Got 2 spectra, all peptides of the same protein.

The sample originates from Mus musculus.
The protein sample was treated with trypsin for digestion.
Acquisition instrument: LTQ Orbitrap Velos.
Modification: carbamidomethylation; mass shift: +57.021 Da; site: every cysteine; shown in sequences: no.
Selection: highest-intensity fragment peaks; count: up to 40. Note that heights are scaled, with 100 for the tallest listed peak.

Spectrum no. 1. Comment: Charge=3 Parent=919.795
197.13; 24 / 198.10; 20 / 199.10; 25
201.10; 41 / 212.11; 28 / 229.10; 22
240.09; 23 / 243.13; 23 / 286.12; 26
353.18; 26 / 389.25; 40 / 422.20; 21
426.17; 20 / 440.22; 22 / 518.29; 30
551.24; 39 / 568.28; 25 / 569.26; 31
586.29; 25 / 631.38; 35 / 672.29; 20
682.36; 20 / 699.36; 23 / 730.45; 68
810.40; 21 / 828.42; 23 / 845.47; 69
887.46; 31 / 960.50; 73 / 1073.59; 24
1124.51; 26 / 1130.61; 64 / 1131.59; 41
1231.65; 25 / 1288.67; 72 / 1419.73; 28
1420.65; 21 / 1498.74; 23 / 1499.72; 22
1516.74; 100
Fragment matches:
y3 +TIR 389.25
y4 +E 518.29
y5 +L 631.38
y6 +V 730.45
y7 +D 845.47
y8 +D 960.50
y9 +L 1073.59
y10 +G 1130.61
y11 +T 1231.65
y12 +G 1288.67
y13 +M 1419.73
y14 +P 1516.74
b6 586.29
b7 +L 699.36
b8 +E 828.42
y14-H2O 1498.74
y14-NH3 1499.72
b4-NH3 353.18
b5-NH3 440.22
b6-H2O 568.28
b6-NH3 569.26
b8-H2O 810.40
b11-H2O 1124.51
internal VP 197.13
internal EL 243.13
internal PMG 286.12
Possible sequences:
* QLAGSELEQADVPMGTGLDDVLETIR - 0.99

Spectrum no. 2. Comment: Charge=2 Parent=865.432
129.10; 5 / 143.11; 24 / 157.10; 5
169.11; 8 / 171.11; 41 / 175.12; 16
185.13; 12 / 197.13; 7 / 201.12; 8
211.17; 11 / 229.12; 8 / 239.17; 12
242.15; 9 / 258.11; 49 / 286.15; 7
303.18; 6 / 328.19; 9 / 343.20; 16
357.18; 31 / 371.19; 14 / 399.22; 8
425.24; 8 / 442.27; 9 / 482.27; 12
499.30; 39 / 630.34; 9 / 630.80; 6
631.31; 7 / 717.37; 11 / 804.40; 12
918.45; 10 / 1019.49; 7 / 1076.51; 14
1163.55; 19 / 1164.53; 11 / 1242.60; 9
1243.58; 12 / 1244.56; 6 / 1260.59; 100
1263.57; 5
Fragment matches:
y1 +R 175.12
y2 +Q 303.18
y4 +PV 499.30
y5 +M 630.34
y6 +S 717.37
y7 +S 804.40
y8 +N 918.45
y9 +T 1019.49
y10 +G 1076.51
y11 +S 1163.55
y12 +P 1260.59
y12++ 630.80
b2 +VA 171.11
b4 +AD 357.18
y2-NH3 286.15
y4-NH3 482.27
y12-H2O 1242.60
y12-NH3 1243.58
internal DL 229.12
internal AAD 258.11
internal AADL 371.19
y12++ 13C 631.31
Possible sequences:
* VAADLPSGTNSSMPVQR - 0.99

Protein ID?
Phakinin (Bfsp2, Q6NVD9).

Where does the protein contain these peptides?
VAADLPSGTNSSMPVQR (6-22), QLAGSELEQADVPMGTGLDDVLETIR (252-277).

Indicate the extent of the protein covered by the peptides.
43 of 416 residues; coverage 10%.